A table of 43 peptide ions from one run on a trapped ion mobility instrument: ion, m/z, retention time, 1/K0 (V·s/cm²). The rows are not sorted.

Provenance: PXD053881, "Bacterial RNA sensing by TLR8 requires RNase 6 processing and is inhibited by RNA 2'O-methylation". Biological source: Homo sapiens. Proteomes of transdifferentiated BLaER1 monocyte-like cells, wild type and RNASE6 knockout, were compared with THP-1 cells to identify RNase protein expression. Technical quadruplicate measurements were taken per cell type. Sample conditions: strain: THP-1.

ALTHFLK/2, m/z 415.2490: 19.8 min, 1/K0 0.781
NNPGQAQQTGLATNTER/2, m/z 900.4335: 13.6 min, 1/K0 1.074
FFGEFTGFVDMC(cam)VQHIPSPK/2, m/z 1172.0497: 84.7 min, 1/K0 1.413
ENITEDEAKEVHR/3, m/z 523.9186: 13.1 min, 1/K0 0.775
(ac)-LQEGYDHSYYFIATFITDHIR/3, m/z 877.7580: 91.4 min, 1/K0 1.081
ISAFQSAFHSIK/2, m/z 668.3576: 47.1 min, 1/K0 1.026
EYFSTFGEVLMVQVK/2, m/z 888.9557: 86.4 min, 1/K0 1.113
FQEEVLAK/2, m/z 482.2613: 25.0 min, 1/K0 0.838
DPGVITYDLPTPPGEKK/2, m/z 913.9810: 58.6 min, 1/K0 1.119
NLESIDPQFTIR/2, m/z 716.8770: 67.2 min, 1/K0 0.974
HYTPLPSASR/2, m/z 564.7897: 11.8 min, 1/K0 0.863
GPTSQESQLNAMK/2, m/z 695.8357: 19.6 min, 1/K0 0.958
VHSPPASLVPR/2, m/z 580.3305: 21.0 min, 1/K0 0.882
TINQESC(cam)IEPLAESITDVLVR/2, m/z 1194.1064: 89.7 min, 1/K0 1.278
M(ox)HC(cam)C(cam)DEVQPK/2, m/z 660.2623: 4.3 min, 1/K0 0.949
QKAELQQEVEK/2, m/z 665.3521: 8.6 min, 1/K0 0.954
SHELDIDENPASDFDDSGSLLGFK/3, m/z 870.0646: 80.4 min, 1/K0 0.962
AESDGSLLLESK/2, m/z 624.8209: 35.7 min, 1/K0 0.914
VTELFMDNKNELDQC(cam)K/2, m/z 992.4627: 46.7 min, 1/K0 1.181
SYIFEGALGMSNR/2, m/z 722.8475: 68.4 min, 1/K0 0.942
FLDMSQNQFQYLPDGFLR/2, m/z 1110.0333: 88.3 min, 1/K0 1.226
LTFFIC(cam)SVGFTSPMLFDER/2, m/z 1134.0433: 92.9 min, 1/K0 1.227
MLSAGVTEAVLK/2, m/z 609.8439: 54.6 min, 1/K0 0.922
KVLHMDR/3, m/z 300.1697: 2.9 min, 1/K0 0.672
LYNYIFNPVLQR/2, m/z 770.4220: 76.6 min, 1/K0 1.017
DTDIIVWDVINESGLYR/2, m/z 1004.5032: 92.7 min, 1/K0 1.148
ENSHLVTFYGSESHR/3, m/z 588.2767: 23.6 min, 1/K0 0.857
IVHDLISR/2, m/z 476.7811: 17.2 min, 1/K0 0.838
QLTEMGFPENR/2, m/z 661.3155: 44.2 min, 1/K0 0.919
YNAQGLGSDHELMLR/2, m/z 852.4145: 44.8 min, 1/K0 1.089
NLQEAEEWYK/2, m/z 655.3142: 45.6 min, 1/K0 0.928
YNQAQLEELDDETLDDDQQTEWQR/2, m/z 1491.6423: 69.3 min, 1/K0 1.376
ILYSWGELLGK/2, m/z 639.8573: 80.6 min, 1/K0 0.947
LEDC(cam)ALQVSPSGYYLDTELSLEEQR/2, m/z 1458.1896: 82.6 min, 1/K0 1.392
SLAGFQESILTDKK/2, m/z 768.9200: 52.3 min, 1/K0 1.034
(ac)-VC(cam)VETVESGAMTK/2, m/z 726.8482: 45.8 min, 1/K0 0.970
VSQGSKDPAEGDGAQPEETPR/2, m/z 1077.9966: 10.1 min, 1/K0 1.138
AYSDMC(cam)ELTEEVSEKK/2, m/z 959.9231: 50.8 min, 1/K0 1.161
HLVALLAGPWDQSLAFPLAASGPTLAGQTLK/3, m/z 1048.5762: 91.6 min, 1/K0 1.078
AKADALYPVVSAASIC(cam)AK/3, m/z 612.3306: 57.2 min, 1/K0 0.924
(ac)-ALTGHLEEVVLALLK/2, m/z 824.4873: 94.7 min, 1/K0 1.173
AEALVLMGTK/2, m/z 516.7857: 44.0 min, 1/K0 0.853
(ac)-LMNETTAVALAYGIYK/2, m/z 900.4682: 88.2 min, 1/K0 1.231